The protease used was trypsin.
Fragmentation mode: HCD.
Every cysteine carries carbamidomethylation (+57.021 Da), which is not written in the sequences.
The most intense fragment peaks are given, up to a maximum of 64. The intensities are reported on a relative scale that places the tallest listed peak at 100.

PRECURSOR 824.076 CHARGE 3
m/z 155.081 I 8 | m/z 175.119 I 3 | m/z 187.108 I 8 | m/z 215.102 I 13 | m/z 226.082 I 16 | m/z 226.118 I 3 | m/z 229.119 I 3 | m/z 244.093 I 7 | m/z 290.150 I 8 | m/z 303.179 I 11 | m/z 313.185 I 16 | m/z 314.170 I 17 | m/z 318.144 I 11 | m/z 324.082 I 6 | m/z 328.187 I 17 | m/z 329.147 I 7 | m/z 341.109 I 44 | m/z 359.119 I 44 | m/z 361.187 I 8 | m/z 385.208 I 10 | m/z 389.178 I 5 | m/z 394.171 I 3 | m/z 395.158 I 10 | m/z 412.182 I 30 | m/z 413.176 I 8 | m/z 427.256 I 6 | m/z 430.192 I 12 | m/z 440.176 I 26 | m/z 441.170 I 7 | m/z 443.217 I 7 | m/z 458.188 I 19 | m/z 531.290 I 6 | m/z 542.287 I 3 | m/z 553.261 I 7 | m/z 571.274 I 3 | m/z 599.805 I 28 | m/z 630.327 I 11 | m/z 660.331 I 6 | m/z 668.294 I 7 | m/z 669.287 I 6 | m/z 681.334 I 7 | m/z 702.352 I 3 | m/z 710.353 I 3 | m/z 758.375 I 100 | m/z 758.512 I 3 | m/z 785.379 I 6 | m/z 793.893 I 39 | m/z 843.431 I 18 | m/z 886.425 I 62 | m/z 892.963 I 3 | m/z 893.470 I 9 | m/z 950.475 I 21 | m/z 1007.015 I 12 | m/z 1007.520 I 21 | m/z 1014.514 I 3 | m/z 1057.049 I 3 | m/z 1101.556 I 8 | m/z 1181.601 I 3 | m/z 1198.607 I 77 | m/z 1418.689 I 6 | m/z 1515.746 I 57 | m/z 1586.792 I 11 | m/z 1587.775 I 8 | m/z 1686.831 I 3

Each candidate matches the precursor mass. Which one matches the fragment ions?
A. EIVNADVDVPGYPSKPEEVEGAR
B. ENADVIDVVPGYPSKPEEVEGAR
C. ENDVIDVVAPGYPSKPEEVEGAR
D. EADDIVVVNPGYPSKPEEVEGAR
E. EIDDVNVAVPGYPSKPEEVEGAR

C, i.e. ENDVIDVVAPGYPSKPEEVEGAR. Matching b and y ions: 13 for A, 14 for B, 23 for C, 13 for D and 17 for E.

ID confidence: 0.99
Annotation: 155.081 int(PG), 175.119 y1, 187.108 int(DV-CO), 215.102 int(DV), 226.082 b2-H2O, 226.118 int(APG), 229.119 int(ID), 244.093 b2, 303.179 y3, 313.185 int(PSK), 314.170 int(DVV), 318.144 int(PGY), 328.187 int(DVI), 329.147 int(NDV), 341.109 b3-H2O, 359.119 b3, 385.208 int(DVVA), 427.256 int(VIDV), 430.192 a4, 440.176 b4-H2O, 443.217 int(DVID), 458.188 b4, 531.290 y5, 553.261 b5-H2O, 571.274 b5, 599.805 y11 2+, 630.327 int(PGYPSK), 660.331 y6, 668.294 b6-H2O, 681.334 y12 2+, 758.375 y14 2+, 793.893 y15 2+, 843.431 y16 2+, 886.425 y8, 892.963 y17 2+, 950.475 y18 2+, 1007.015 y19 2+, 1007.520 y19 2+ M+1, 1014.514 y9, 1101.556 y10, 1198.607 y11, 1418.689 y13, 1515.746 y14, 1586.792 y15